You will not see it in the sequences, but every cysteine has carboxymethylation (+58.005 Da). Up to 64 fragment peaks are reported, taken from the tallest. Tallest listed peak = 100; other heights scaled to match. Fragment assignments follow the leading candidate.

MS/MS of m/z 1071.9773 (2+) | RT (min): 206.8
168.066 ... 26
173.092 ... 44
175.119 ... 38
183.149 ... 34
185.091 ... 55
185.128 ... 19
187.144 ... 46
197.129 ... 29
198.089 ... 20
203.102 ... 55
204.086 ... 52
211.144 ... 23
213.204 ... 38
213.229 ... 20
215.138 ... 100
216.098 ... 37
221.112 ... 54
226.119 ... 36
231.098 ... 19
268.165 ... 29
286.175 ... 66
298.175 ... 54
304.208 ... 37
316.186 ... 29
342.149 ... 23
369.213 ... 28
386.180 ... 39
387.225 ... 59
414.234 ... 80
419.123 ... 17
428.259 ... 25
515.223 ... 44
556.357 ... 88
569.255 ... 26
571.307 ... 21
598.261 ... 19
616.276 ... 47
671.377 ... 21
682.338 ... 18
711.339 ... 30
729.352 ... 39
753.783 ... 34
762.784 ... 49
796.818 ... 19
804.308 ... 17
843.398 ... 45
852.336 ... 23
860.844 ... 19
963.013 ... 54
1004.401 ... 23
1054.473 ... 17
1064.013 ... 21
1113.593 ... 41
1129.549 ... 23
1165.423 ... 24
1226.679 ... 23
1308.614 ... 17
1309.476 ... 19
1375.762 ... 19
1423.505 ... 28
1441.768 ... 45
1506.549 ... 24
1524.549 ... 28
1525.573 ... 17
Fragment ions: {"internal LTA": 286.175, "y4-H2O": 387.225, "y2-H2O": 203.102, "y2": 221.112, "b13²⁺": 762.784, "b5": 616.276, "b7": 843.398, "b4": 515.223, "b3": 386.180, "b6": 729.352, "b13-H2O²⁺": 753.783, "b6-H2O": 711.339, "y3-H2O": 316.186, "internal LTA-H2O": 268.165, "b12": 1423.505, "b13": 1524.549, "b13-H2O": 1506.549, "b9": 1165.423, "b8": 1004.401, "b15-H2O²⁺": 860.844, "b11": 1309.476, "b5-H2O": 598.261}
Best match: TFHETLNCCGSNTLTALTT (confidence 90%)
Molecular formula: C88H139N23O35S2; Calculated monoisotopic mass: 2141.9245 Da; Precursor mass error: +7.2 ppm; Intensity explained: 36%; Bonds covered: 11 of 18; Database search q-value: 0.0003; Species: Callithrix jacchus; Measured neutral mass: 2141.940 Da; Termini: one end was not made by the enzyme; Residues whose order the peaks leave open: T1-H3, G10-S11, L14-L17

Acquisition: Species listed for the study: Callithrix jacchus and Mus musculus. Conditions of this sample: health: normal; time: adult; extract: postsynaptic density fraction. Proteins were proteolysed with trypsin. Spectra were recorded on Q Exactive HF-X using HCD fragmentation.